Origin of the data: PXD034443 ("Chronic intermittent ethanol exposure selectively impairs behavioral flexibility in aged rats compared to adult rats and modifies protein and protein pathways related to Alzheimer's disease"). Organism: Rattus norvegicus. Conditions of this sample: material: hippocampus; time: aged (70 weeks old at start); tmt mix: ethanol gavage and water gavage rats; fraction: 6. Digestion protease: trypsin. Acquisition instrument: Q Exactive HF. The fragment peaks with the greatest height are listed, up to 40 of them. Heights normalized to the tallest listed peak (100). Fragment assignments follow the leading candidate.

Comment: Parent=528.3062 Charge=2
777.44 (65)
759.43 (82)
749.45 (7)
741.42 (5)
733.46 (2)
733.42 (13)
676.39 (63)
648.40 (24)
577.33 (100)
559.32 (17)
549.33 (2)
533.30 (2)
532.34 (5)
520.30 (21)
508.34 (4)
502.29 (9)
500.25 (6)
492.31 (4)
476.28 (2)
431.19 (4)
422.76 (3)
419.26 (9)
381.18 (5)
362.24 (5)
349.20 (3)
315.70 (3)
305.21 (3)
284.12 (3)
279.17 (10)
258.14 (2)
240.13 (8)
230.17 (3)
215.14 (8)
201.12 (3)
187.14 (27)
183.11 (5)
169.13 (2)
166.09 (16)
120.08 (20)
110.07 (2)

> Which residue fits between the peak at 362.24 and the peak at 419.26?
Measured gap 57.02 versus residue mass 57.02: a match to glycine (G).

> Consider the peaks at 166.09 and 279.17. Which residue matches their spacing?
Observed difference: 113.08. Matching residue: leucine or isoleucine (L/I). Residue mass: 113.08.

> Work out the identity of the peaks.
166.09 = y1; 279.17 = y2; 362.24 = b1; 419.26 = b2; 520.30 = b3; 577.33 = b4; 676.39 = b5; 777.44 = b6; 502.29 = b3-H2O; 559.32 = b4-H2O; 759.43 = b6-H2O; 492.31 = a3; 549.33 = a4; 648.40 = a5; 749.45 = a6; 183.11 = VT-H2O internal; 187.14 = TL-CO internal; 201.12 = VT internal; 215.14 = TL internal; 240.13 = TGV-H2O internal; 258.14 = TGV internal; 120.08 = immonium F; 305.21 = cleaved tag

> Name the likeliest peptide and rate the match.
[+304.2071]-GGTGVTLF [99%]